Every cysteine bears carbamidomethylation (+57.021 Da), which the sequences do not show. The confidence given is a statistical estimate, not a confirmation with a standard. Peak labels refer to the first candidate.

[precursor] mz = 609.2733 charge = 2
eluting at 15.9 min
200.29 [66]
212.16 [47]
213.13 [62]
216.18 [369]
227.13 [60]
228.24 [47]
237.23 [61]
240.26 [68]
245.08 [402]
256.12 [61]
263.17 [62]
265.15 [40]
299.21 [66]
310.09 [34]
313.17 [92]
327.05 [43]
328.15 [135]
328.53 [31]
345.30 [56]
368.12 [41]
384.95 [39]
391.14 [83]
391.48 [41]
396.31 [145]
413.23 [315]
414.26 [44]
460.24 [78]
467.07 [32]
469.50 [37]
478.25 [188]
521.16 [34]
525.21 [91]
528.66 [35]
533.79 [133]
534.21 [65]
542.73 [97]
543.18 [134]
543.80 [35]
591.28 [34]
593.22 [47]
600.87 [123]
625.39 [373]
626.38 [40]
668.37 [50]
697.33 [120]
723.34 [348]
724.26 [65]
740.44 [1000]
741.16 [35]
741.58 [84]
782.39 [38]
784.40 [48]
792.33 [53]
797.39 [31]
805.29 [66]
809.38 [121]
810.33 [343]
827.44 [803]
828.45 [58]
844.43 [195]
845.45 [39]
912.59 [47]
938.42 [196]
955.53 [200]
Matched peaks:
  200.29 b1
  263.17 y2
  299.21 b2
  313.17 b5 2+
  391.14 y3
  396.31 b3-NH3
  413.23 b3
  414.26 b3 isotope
  478.25 y4
  542.73 b9 2+
  593.22 y5
  625.39 b5
  626.38 b5 isotope
  723.34 b6-NH3
  724.26 b6-NH3 isotope
  740.44 b6
  805.29 y7
  809.38 b7-H2O
  827.44 b7
  828.45 b7 isotope
  938.42 b8-NH3
  955.53 b8
First choice: (carb)-RVNPDDSKED
Confidence: moderate, 75%
Observed mass: 1216.532 Da

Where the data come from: Enzyme used for proteolysis: trypsin. The method of fragmentation was HCD. Fragment masses are of low resolution, good to about 0.5 m/z.